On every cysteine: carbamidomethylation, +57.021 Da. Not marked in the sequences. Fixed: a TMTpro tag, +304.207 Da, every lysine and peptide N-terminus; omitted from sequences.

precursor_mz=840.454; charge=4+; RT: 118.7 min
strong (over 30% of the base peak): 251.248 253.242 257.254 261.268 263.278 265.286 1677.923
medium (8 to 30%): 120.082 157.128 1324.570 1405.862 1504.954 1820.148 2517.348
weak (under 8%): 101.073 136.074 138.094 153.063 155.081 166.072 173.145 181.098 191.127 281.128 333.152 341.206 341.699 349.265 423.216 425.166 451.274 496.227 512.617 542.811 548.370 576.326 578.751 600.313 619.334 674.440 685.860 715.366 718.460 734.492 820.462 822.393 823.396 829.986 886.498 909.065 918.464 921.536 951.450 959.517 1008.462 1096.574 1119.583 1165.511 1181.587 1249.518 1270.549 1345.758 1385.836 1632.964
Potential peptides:
* GVDSCQGDSGGAFALQVPNVKDPK	probable, 90%
Mods: only the fixed ones
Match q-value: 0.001
Measured neutral mass: 3357.787 Da
Residues whose order the peaks leave open: G1-D3, S4-C5, D8-G11, A12-F13, A14-L15, P18-D22, P23-K24
Peaks accounted for: 548.370 is y2 | 1405.862 is y7 | 1504.954 is y8 | 1632.964 is y9 | 909.065 is y11++ | 576.326 is b3 | 823.396 is b5 | 951.450 is b6 | 1008.462 is b7 | 1324.570 is b11 | 120.082 is imm F

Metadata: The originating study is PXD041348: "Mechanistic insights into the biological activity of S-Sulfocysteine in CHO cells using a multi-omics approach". The sample comes from Cricetulus griseus. Proteolytic enzyme: trypsin. Spectra from timsTOF Pro.